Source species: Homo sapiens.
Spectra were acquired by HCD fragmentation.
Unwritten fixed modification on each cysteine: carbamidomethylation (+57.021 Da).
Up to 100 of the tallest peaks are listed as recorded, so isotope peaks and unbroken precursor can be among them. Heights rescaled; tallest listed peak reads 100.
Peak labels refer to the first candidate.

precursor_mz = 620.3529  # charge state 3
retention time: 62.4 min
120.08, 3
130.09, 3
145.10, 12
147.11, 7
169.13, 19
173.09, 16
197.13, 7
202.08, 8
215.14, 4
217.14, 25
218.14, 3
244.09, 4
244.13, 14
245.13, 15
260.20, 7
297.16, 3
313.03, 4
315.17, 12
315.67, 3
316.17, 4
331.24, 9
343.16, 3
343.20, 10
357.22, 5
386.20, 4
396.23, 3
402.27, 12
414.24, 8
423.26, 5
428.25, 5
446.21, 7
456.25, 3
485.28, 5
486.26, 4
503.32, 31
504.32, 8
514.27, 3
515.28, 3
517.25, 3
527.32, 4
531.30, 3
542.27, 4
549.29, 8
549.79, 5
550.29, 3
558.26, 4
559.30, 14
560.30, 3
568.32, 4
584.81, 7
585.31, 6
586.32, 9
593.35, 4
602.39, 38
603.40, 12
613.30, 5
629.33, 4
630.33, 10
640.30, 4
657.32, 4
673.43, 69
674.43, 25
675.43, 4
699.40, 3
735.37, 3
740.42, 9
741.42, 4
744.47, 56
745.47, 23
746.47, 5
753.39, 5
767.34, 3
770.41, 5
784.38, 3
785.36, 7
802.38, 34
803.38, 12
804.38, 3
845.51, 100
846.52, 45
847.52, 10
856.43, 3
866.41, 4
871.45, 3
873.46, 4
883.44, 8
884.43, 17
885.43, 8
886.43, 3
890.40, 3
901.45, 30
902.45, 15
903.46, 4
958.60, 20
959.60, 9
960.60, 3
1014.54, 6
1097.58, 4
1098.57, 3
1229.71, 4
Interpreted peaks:
y9	845.51
y7	673.43
y8	744.47
y9 iso1	846.52
y6	602.39
b8	802.38
y5	503.32
b9	901.45
y7 iso1	674.43
a2	217.14
y8 iso1	745.47
y10	958.60
b9-NH3	884.43
TA internal	173.09
b9 iso1	902.45
b2	245.13
b5	559.30
TAA internal	244.13
y4	402.27
SNL internal	315.17
b8 iso1	803.38
y6 iso1	603.40
TA-CO internal	145.10
y9 iso2	847.52
b6	630.33
TAAV internal	343.20
y10 iso1	959.60
y3	331.24
b9-NH3 iso1	885.43
b9-H2O	883.44
SN internal	202.08
y5 iso1	504.32
b8-NH3	785.36
IT-H2O internal	197.13
y1	147.11
y2	260.20
b4	446.21
b10	1014.54
y8 iso2	746.47
y9^2	423.26
ITAA internal	357.22
b6-NH3	613.30
AGD internal	244.09
y7 iso2	675.43
b11-H2O	1097.58
b5-NH3	542.27
a9	873.46
IT internal	215.14
SNL internal iso1	316.17
SNLA internal	386.20
b9 iso2	903.46
y13	1229.71
a5	531.30
b8 iso2	804.38
a2 iso1	218.14
y10 iso2	960.60
SNL-H2O internal	297.16
b5 iso1	560.30
y1-NH3	130.09
b9-NH3 iso2	886.43
b11-H2O iso1	1098.57
AGDV internal	343.16
What it could be:
1) LMSNLAGDVITAAVTAAIK (confidence 99%)
Mods: none | Bonds covered: 15 of 18 | From protein: Reticulophagy regulator 1 (RETREG1, Q9H6L5) | Residues: 408-426 | Measured neutral mass: 1858.037 Da | Stretches of unproven order: L1-M2, S3-N4, G7-D8